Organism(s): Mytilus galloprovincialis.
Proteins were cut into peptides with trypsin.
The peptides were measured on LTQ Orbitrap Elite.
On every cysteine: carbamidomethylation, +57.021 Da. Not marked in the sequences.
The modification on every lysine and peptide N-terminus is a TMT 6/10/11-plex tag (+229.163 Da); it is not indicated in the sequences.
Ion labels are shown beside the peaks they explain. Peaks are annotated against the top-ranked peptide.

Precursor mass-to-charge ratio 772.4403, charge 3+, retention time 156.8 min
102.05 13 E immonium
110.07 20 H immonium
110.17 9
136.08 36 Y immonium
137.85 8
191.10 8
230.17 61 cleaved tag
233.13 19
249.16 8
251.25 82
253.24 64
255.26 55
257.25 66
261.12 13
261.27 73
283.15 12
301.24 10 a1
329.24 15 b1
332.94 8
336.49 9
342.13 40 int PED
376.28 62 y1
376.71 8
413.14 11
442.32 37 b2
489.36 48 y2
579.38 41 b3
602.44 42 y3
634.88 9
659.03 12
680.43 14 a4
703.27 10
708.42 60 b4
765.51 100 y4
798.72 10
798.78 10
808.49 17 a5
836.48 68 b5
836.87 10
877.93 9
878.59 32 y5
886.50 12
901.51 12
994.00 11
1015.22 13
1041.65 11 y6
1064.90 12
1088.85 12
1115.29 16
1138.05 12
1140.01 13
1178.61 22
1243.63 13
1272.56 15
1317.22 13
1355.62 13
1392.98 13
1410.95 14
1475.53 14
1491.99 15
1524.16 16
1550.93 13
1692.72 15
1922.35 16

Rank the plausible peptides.
VLHEQPEDPYLYLIK
ID confidence: 0.99

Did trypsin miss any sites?
The peptide contains none.

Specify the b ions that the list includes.
b1, b2, b3, b4 and b5.

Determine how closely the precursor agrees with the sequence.
+0.5 ppm, based on a calculated m/z of 772.4399.